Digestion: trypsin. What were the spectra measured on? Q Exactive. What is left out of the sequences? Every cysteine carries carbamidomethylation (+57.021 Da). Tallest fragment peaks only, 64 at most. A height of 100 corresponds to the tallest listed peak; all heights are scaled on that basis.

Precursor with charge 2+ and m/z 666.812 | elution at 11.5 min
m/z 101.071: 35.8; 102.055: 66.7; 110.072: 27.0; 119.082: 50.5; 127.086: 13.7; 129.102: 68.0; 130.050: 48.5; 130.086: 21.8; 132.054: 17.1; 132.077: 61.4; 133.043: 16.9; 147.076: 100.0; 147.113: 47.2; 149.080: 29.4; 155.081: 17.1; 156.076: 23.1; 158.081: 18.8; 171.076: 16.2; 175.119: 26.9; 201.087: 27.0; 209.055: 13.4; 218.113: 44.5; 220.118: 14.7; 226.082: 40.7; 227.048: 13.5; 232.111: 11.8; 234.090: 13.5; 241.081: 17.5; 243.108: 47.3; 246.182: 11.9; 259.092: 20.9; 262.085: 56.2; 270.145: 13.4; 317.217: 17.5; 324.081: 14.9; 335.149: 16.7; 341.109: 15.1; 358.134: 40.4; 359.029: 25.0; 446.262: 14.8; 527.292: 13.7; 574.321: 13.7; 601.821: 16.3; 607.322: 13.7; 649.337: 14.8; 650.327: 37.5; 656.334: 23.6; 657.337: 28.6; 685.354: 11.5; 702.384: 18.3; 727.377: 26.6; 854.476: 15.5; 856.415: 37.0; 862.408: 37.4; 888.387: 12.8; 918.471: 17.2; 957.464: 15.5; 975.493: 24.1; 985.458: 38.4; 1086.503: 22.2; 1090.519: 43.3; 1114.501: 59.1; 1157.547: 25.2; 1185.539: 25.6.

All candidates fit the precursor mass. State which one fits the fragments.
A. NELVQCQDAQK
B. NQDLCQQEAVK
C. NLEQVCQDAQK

NQDLCQQEAVK, candidate B. In terms of matched b and y ions, the counts are 1 for A, 11 for B and 1 for C.

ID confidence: high, 99%
Identified fragments: {"101.07": "imm(Q)", "102.06": "imm(E)", "129.10": "y1-H2O", "130.09": "y1-NH3", "133.04": "imm(C(cam))", "147.11": "y1", "226.08": "b2-NH3", "243.11": "b2", "246.18": "y2", "317.22": "y3", "341.11": "b3-NH3", "358.13": "b3", "446.26": "y4", "574.32": "y5", "685.35": "y6-NH3", "702.38": "y6", "862.41": "y7", "975.49": "y8", "1090.52": "y9"}